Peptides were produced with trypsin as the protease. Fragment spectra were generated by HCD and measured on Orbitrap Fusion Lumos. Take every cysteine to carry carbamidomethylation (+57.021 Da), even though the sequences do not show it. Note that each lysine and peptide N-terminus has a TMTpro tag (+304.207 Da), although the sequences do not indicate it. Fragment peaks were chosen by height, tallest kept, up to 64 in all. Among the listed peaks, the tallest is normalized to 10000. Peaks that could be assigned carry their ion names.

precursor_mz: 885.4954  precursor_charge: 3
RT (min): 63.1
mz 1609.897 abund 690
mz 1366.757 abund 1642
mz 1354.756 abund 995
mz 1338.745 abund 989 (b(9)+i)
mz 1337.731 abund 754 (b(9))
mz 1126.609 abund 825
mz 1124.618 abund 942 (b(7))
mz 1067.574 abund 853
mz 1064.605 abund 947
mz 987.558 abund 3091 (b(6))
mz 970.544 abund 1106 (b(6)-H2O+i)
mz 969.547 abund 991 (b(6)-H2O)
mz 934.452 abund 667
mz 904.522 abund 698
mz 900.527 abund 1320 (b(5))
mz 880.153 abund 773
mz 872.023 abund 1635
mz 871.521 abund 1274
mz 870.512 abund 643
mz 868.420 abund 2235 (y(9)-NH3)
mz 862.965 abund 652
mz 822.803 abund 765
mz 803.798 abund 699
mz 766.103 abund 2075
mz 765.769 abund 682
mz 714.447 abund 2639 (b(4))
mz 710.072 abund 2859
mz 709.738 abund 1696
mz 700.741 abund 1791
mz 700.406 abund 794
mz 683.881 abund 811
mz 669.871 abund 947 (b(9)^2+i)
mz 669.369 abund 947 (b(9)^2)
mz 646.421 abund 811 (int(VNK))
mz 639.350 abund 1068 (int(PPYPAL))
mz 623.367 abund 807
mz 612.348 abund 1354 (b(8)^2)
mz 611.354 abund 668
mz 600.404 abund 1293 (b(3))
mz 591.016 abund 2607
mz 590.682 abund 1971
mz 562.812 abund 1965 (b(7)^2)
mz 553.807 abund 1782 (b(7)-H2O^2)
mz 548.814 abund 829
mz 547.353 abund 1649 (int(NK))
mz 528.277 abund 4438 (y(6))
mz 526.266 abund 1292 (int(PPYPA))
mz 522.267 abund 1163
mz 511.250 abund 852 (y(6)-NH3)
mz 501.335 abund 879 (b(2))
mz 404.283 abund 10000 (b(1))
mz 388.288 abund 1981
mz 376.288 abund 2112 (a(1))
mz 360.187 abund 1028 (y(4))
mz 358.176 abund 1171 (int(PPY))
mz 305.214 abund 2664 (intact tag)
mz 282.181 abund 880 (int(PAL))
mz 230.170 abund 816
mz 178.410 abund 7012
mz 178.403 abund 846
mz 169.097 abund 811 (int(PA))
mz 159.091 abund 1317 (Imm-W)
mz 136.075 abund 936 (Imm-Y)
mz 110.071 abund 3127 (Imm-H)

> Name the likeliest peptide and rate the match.
VPVNWSHVNKPPYPALGGN - almost certain

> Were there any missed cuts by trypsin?
None present.

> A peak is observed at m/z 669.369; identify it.
The annotation at m/z 669.369 is b(9)^2, which stands for the first 9 residues (VPVNWSHVN), charge 2+.

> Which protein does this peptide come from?
Plastin-1 (PLS1, Q14651), residues 436 to 454.